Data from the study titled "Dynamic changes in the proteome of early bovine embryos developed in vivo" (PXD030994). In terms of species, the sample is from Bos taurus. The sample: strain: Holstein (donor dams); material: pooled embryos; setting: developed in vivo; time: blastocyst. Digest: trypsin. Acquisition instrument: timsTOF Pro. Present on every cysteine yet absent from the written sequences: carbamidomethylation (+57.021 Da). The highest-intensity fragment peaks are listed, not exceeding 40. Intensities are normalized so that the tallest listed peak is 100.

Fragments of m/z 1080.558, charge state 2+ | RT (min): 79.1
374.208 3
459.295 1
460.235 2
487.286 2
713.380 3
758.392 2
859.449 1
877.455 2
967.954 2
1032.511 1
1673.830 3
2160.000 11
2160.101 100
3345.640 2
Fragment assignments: y4 at 460.235 | y7 +GQL at 758.392 | y8 +T at 859.449 | y15 at 1673.830 | b3 +LPY at 374.208 | b4 +L at 487.286 | b6 +PE at 713.380 | a4 at 459.295 | precursor at 2160.101
Matches: {"LPYLPEYPSQLTGQLPSEK": "90%"}
Chemical formula: C100H154N22O31 | Calculated mass: 2159.1150 Da | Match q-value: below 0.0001 | From protein: Developmental pluripotency-associated protein 3 (DPPA3, A9Q1J7) | Taxon: Bos taurus | Observed mass: 2159.101 Da | Order taken from the database: L1-Y3, P5-E6, Y7-L11, G13-L15, P16-K19